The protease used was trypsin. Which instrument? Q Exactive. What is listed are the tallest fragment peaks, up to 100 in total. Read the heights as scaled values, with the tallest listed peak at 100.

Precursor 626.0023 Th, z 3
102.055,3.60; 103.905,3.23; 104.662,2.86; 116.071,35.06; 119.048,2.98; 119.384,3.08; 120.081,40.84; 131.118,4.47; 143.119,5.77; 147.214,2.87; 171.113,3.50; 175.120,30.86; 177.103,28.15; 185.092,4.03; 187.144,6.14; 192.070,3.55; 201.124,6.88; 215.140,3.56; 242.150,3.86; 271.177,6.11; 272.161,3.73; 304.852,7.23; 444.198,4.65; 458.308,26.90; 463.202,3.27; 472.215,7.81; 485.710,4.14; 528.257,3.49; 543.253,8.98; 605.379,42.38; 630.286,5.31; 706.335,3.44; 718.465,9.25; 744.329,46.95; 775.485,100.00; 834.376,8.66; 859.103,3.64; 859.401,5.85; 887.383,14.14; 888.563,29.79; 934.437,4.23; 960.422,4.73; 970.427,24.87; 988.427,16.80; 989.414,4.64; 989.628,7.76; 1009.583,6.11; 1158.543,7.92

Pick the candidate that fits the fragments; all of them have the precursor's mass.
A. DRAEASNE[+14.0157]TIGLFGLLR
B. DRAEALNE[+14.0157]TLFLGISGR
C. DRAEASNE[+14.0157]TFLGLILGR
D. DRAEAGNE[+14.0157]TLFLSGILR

(A)

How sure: 90%
Identified fragments: 775.485 (y7), 744.329 (b7), 605.379 (y5), 120.081 (immonium F), 175.120 (y1), 888.563 (y8), 458.308 (y4), 970.427 (b9-H2O), 988.427 (b9), 887.383 (b8), 718.465 (y6), 543.253 (b5), 1158.543 (b11), 472.215 (b4), 989.628 (y9), 187.144 (int(TI-CO)), 271.177 (y2-NH3), 143.119 (int(IG-CO)), 630.286 (b6), 444.198 (b8++), 485.710 (b9-H2O++), 272.161 (int(TIG)), 102.055 (immonium E), 215.140 (int(TI)), 171.113 (int(IG))